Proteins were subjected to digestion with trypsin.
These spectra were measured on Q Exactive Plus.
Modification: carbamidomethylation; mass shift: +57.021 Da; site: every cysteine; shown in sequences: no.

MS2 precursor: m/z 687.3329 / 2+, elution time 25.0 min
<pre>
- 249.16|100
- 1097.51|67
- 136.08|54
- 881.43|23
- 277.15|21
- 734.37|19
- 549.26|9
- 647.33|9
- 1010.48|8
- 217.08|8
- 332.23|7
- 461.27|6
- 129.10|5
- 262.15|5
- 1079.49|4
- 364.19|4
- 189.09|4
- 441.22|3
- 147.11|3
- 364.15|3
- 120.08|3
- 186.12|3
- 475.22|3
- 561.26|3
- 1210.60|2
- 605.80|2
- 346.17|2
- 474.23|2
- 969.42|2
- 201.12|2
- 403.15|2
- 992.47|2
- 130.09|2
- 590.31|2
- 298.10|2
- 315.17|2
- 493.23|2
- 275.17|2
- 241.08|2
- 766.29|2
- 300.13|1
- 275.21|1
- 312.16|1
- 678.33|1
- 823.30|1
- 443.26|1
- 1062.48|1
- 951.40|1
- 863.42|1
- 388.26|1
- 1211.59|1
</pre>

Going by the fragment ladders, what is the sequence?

For precursor m/z 687.3329 and charge 2+: neutral mass 1372.651 Da.

In the y series, reading runs from the C-terminus and begins at water plus a proton (19.018):
y1 147.11: +128.09 = K
y2 275.21: +128.10 = K
y3 332.23: +57.02 = G
y4 461.27: +129.04 = E
y5 590.31: +129.04 = E
y6 647.33: +57.02 = G
y7 734.37: +87.04 = S
y8 881.43: +147.06 = F
y9 1010.48: +129.05 = E
y10 1097.51: +87.03 = S
y11 1210.60: +113.09 = L/I
Step from the last y ion to MH+: 163.06 = Y

Reading the b ions from the N-terminus, with a proton (1.007) as the start:
b2 277.15: +276.14 = possibly L/I + Y (order not shown)
b3 364.19: +87.04 = S
b4 493.23: +129.04 = E

matched_peptide = YISEFSGEEGKK; calculated_mass = 1372.651 Da. The masses do not tell L from I, so that choice is not read from the ladders.

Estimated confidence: 99%
Annotation: 147.11 = y1 +K, 275.21 = y2 +K, 332.23 = y3 +G, 461.27 = y4 +E, 590.31 = y5 +E, 647.33 = y6 +G, 734.37 = y7 +S, 881.43 = y8 +F, 441.22 = y8++, 1010.48 = y9 +E, 1097.51 = y10 +S, 549.26 = y10++, 1210.60 = y11 +I, 605.80 = y11++, 277.15 = b2 +YI, 364.19 = b3 +S, 493.23 = b4 +E, 129.10 = y1-H2O, 130.09 = y1-NH3, 443.26 = y4-H2O, 315.17 = y6-H2O++, 863.42 = y8-H2O, 992.47 = y9-H2O, 1079.49 = y10-H2O, 346.17 = b3-H2O, 475.22 = b4-H2O, 249.16 = a2, 678.33 = parent-H2O++, 186.12 = internal-GK, 189.09 = internal-SE-CO, 201.12 = internal-IS, 217.08 = internal-SE, 120.08 = Imm-F, 136.08 = Imm-Y